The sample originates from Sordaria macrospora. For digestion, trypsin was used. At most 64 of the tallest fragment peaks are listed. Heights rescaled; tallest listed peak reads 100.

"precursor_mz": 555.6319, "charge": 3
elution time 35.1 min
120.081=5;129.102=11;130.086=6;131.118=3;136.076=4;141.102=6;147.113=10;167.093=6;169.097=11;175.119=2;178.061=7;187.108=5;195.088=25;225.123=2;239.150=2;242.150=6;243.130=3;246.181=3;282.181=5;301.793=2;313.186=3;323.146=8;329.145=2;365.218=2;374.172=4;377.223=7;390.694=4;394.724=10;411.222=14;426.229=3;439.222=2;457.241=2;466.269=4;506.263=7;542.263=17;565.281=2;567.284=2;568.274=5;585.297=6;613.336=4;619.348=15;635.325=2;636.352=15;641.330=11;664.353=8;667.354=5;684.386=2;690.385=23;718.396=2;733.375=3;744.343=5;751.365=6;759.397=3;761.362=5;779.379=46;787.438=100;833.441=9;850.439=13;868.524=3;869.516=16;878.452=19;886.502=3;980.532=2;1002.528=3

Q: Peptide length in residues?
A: Peptide length = 16 residues.

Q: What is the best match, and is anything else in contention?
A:
1) GHQKGGVDVPALEMVK - secure

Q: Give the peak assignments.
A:
- y7+, 787.44
- b8+, 779.38
- b2+, 195.09
- y6+, 690.39
- b9+, 878.45
- int(PALEM), 542.26
- y5+, 619.35
- int(VDVP), 411.22
- int(PALEMV), 641.33
- y1-H2O+, 129.10
- int(PA), 169.10
- y1+, 147.11
- b7+, 664.35
- b3+, 323.15
- y3+, 377.22
- y4+, 506.26
- int(PA-CO), 141.10
- a2+, 167.09
- y1-NH3+, 130.09
- int(PAL), 282.18
- b8-H2O+, 761.36
- int(LEM), 374.17
- y2+, 246.18
- y8+, 886.50
- b6+, 565.28
- int(GGVD), 329.15